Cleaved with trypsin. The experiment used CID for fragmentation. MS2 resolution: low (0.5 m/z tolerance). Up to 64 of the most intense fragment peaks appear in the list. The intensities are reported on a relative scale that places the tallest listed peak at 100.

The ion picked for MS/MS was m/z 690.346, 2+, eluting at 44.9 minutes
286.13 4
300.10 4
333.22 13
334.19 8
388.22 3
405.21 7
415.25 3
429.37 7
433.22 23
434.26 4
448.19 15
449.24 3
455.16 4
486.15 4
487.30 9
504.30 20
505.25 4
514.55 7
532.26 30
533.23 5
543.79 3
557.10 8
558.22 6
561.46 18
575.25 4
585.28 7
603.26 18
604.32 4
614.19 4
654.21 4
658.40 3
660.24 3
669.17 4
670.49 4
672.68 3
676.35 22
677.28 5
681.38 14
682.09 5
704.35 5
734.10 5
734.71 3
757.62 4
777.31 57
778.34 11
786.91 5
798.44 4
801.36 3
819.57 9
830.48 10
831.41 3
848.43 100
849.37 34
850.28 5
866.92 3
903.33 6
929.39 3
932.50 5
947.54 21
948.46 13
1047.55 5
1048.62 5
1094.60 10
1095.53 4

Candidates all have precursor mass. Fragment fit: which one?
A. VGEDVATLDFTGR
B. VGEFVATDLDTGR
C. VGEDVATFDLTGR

B
Matches (b and y ions) = 6 for A, 16 for B and 8 for C.

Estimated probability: 99%
Annotation: y3 = 333.22 | y4 = 448.19 | y5 = 561.46 | y6 = 676.35 | y7 = 777.31 | y8 = 848.43 | y9 = 947.54 | y10 = 1094.60 | b3 = 286.13 | b4 = 433.22 | b5 = 532.26 | b6 = 603.26 | b7 = 704.35 | b9 = 932.50 | b10 = 1047.55 | y6-H2O = 658.40 | y8-H2O = 830.48 | y9-H2O = 929.39 | b4-H2O = 415.25 | b6-H2O = 585.28 | b8-H2O = 801.36 | a4 = 405.21 | a5 = 504.30 | prec-H2O++ = 681.38 | b4 iso1 = 434.26 | y4 iso1 = 449.24 | b5 iso1 = 533.23 | b6 iso1 = 604.32 | y6 iso1 = 677.28 | y7 iso1 = 778.34 | y8 iso1 = 849.37 | y9 iso1 = 948.46 | y10 iso1 = 1095.53